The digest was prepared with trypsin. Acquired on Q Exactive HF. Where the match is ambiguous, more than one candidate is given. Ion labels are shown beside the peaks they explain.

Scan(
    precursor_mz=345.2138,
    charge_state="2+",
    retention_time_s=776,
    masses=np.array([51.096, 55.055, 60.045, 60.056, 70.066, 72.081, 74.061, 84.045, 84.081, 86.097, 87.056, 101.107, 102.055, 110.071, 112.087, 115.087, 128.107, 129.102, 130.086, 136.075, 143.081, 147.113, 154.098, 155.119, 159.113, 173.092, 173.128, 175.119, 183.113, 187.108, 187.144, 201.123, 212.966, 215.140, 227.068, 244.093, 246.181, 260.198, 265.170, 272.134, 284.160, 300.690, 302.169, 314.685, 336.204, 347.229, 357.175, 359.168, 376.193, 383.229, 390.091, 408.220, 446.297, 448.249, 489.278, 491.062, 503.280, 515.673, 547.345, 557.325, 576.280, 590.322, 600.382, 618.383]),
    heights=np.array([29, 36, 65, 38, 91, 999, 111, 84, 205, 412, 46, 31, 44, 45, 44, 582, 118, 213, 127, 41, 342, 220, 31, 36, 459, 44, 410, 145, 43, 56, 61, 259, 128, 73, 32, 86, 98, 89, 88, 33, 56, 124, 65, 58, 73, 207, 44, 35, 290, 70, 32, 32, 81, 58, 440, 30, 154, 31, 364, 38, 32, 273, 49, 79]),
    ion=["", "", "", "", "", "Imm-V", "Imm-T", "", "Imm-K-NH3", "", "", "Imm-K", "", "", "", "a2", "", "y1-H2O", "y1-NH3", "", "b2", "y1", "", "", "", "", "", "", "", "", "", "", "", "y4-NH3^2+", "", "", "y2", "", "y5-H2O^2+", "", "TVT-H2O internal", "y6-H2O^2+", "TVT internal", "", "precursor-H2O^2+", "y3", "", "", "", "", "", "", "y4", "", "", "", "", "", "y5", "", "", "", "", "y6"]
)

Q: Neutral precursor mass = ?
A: 688.413 Da. Working: subtract the proton mass 1.00728 from the m/z, then multiply by 2.

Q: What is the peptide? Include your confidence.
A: AATVTVK 0.99

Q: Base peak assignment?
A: The identity of the m/z 72.081 peak is Imm-V: the immonium ion of valine.

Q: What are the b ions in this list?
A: b2.

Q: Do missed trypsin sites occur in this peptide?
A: No, none.

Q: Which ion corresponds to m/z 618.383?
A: For m/z 618.383, the assignment is y6: the last 6 residues (ATVTVK), charge 1+.